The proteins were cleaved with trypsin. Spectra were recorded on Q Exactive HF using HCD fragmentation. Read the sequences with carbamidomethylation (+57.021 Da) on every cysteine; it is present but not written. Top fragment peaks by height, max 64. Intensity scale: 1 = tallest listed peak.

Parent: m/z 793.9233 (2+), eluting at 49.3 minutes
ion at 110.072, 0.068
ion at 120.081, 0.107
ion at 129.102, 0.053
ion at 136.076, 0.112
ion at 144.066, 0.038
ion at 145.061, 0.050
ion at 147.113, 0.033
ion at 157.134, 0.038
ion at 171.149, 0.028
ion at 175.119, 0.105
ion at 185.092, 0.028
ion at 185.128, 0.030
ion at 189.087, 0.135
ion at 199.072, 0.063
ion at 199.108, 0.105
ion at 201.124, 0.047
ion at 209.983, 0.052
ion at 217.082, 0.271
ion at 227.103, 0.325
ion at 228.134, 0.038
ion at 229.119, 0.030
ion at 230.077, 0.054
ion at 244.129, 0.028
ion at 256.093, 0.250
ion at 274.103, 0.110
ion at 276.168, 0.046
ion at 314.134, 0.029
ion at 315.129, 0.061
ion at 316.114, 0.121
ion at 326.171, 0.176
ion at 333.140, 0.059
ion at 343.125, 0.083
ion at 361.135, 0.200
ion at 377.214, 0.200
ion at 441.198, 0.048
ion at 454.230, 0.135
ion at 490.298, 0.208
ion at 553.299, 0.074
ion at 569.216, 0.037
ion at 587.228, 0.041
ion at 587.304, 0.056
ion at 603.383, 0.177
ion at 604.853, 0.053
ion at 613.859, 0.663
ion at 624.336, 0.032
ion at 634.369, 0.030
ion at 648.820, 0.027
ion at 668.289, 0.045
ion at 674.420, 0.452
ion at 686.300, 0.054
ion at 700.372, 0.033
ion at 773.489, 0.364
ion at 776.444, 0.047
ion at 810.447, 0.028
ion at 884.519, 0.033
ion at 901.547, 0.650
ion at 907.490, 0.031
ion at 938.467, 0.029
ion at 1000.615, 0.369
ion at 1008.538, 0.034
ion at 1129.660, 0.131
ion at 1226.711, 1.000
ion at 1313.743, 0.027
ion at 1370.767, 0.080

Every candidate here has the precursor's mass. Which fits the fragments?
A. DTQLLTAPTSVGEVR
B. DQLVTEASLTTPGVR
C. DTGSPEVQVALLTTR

C, namely DTGSPEVQVALLTTR.

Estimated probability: 99%
Interpreted peaks: 145.06 (internal GS), 157.13 (internal AL-CO), 175.12 (y1), 185.09 (internal SP), 185.13 (internal AL), 189.09 (a2), 199.07 (b2-H2O), 199.11 (internal PE-CO), 201.12 (internal EV-CO), 217.08 (b2), 227.10 (internal PE), 228.13 (internal VQ), 229.12 (internal EV), 256.09 (b3-H2O), 274.10 (b3), 276.17 (y2), 314.13 (internal SPE), 326.17 (internal PEV), 333.14 (a4), 343.13 (b4-H2O), 361.14 (b4), 377.21 (y3), 454.23 (internal PEVQ), 490.30 (y4), 553.30 (internal PEVQV), 569.22 (b6-H2O), 587.23 (b6), 603.38 (y5), 604.85 (y11-H2O²⁺), 613.86 (y11²⁺), 624.34 (internal PEVQVA), 668.29 (b7-H2O), 674.42 (y6), 686.30 (b7), 773.49 (y7), 884.52 (y8-NH3), 901.55 (y8), 1000.62 (y9), 1129.66 (y10), 1226.71 (y11), 1313.74 (y12), 1370.77 (y13)